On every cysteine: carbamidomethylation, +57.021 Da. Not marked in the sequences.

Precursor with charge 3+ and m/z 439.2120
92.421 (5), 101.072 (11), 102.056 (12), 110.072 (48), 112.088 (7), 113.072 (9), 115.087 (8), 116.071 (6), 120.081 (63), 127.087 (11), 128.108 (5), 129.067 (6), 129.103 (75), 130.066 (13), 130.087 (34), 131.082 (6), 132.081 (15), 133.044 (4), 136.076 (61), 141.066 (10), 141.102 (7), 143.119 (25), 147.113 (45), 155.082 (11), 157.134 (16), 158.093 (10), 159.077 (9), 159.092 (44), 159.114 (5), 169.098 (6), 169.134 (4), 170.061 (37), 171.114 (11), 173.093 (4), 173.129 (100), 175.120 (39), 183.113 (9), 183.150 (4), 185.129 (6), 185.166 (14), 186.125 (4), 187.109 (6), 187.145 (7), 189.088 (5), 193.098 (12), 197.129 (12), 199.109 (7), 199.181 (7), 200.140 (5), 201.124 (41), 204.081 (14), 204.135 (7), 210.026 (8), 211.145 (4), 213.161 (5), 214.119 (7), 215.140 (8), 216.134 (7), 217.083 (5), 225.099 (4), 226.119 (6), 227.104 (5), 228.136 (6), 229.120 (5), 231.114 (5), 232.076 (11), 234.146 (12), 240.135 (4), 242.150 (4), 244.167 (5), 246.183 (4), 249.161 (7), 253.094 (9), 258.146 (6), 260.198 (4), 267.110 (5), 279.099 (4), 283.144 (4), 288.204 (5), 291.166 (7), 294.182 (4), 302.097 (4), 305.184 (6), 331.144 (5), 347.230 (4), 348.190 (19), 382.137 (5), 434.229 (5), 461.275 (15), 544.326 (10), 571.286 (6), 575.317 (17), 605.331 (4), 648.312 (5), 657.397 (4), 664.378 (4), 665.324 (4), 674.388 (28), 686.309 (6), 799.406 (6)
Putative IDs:
  WCAVLDHEASK: 99%
Chemical formula: C57H86N16O18S
Theoretical neutral mass: 1314.6027 Da
Explained intensity: 24%
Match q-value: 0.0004
Organism: Cavia porcellus
Order taken from the database: W1-V4
Peak identities:
y1-H2O+ 129.10
Imm-H 110.07
y1+ 147.11
Imm-W 159.09
y1-NH3+ 130.09
Imm-E 102.06
y2+ 234.15
y2-H2O+ 216.13
y6+ 686.31
y5+ 571.29
y3+ 305.18
y7+ 799.41
y4+ 434.23
Imm-C(cam) 133.04

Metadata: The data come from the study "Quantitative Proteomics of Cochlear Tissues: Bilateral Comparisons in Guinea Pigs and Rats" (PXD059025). The study covers Rattus norvegicus and Cavia porcellus. Sample conditions: run type: fraction series; material: cochlea (whole tissue); health: healthy; extract: SDS-PAGE in-gel trypsin digest; fraction: gel slice 3. Peptides were generated by digestion with trypsin. How were the spectra acquired? On Q Exactive, using HCD.